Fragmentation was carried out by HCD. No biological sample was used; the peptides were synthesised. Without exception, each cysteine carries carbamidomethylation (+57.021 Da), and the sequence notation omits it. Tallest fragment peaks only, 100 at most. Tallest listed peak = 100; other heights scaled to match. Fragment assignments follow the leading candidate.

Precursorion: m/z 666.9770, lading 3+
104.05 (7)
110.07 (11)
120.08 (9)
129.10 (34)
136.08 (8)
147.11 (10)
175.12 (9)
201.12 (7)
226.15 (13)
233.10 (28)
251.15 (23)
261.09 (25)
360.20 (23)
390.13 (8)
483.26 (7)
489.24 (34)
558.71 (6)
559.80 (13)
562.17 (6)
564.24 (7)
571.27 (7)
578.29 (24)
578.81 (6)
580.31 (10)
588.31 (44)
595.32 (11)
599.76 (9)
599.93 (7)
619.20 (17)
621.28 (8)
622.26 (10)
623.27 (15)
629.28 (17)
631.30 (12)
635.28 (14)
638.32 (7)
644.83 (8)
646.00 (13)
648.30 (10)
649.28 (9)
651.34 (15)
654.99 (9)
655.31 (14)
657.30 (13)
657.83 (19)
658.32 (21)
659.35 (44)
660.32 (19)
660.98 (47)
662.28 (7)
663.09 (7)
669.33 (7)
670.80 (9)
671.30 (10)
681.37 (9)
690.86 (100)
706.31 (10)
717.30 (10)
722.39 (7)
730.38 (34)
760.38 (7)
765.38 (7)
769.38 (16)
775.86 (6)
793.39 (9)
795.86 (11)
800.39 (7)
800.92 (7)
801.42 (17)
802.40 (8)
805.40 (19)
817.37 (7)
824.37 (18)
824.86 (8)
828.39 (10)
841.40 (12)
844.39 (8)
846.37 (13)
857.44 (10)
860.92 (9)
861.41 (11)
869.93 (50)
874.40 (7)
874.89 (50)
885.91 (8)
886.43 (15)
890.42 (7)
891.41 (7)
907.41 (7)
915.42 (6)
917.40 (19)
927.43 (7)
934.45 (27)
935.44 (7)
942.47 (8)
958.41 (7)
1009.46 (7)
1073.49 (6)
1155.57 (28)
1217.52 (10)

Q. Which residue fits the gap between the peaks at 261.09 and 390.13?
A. The difference is 129.04, which corresponds to glutamate (E), residue mass 129.04.

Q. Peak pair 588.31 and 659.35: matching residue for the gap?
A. For a gap of 71.04, the match is alanine (A), with residue mass 71.04.

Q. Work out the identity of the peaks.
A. 104.05 -> Imm-M, 175.12 -> y1, 226.15 -> PK internal, 233.10 -> a2, 261.09 -> b2, 360.20 -> y3, 390.13 -> b3, 489.24 -> y4, 564.24 -> b10++, 578.29 -> y12++, 580.31 -> PKPGEA internal, 588.31 -> y5, 599.76 -> b11++, 619.20 -> b5, 635.28 -> b12++, 659.35 -> y6, 660.98 -> parent-H2O+++, 662.28 -> b13-NH3++, 670.80 -> b13++, 671.30 -> b13++ M+1, 690.86 -> y14++, 706.31 -> b14++, 730.38 -> y7, 801.42 -> y8, 805.40 -> y16++, 860.92 -> y17-H2O++, 861.41 -> y17-NH3++, 869.93 -> y17++, 934.45 -> y18++, 1155.57 -> y12

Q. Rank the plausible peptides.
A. MEENDPKPGEAAAAVEGQR (prob. 0.99)